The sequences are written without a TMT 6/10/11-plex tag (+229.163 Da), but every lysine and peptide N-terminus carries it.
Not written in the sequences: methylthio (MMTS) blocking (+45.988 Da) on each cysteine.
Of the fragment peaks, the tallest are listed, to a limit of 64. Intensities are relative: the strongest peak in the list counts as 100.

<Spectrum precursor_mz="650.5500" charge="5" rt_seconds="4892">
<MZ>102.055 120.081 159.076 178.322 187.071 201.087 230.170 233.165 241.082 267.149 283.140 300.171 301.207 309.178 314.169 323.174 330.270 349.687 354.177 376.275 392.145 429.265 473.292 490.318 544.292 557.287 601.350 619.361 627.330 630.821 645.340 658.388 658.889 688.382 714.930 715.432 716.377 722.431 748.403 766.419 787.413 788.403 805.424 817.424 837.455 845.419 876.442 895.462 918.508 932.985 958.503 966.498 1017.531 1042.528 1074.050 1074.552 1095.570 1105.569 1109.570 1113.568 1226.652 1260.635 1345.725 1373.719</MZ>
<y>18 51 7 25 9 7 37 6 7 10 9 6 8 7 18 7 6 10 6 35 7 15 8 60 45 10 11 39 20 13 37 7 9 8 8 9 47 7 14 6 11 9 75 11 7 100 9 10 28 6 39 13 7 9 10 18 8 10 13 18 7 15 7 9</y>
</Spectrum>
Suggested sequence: AQDTAELFFEDVRLPANALLGEENK, near certain
Mods: only the fixed ones
Monoisotopic mass: 3247.7131 Da
Precursor mass error: +0.2 ppm
Intensity explained: 77%
Bonds covered: 18 of 24
Source protein: Long-chain specific acyl-CoA dehydrogenase, mitochondrial (Acadl, P51174)
Organism: Mus musculus
Peak identities: 102.055 is imm. E, 120.081 is imm. F, 159.076 is int(GE-CO), 187.071 is int(GE), 201.087 is int(AE), 230.170 is intact tag, 283.140 is int(PAN), 301.207 is b(1), 314.169 is int(AEL), 354.177 is int(PANA), 376.275 is y(1), 392.145 is int(FED), 429.265 is b(2), 473.292 is y(2)-NH3, 490.318 is y(2), 544.292 is b(3), 601.350 is y(3)-H2O, 619.361 is y(3), 627.330 is b(4)-H2O, 645.340 is b(4), 688.382 is a(5), 716.377 is b(5), 748.403 is y(4), 787.413 is y(5)-H2O, 788.403 is y(5)-NH3, 805.424 is y(5), 817.424 is a(6), 845.419 is b(6), 876.442 is b(13)^2, 918.508 is y(6), 932.985 is b(14)^2, 958.503 is b(7), 1074.050 is b(17)^2, 1074.552 is b(17)^2 M+1, 1105.569 is b(8), 1109.570 is b(18)^2

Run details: Taxonomy: Mus musculus. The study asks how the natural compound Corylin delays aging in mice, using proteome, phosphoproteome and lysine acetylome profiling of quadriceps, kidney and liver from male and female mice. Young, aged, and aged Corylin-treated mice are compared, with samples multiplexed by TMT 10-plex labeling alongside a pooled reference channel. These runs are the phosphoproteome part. Proteolytic enzyme: trypsin. Mass spectrometer used: Orbitrap Fusion Lumos.